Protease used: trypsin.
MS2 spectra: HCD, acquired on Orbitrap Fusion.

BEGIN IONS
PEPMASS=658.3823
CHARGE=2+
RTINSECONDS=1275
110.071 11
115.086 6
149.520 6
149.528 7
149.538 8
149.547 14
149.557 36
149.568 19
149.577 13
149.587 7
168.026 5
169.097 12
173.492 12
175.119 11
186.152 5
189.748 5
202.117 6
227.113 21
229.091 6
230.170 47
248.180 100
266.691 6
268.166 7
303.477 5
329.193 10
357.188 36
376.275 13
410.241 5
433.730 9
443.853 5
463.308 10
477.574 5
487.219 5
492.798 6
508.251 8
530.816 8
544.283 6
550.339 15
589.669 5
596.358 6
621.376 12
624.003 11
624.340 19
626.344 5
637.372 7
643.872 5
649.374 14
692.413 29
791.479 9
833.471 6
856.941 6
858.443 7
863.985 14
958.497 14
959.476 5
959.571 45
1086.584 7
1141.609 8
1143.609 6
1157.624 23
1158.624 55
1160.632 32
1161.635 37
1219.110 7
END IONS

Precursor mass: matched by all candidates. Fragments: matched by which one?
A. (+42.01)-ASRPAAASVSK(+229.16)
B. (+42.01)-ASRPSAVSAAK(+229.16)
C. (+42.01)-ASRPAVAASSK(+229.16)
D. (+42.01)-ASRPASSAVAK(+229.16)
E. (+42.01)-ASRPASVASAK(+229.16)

Pick C, (+42.01)-ASRPAVAASSK(+229.16).

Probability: 99%
Fragment matches: 230.17 [tag ion]; 268.17 [internal-PAV]; 329.19 [a3]; 357.19 [b3]; 376.28 [y1]; 410.24 [internal-PAVAA]; 463.31 [y2]; 508.25 [b5-NH3]; 550.34 [y3]; 621.38 [y4]; 624.34 [b6]; 649.37 [precursor-H2O++]; 692.41 [y5]; 791.48 [y6]; 959.57 [y8]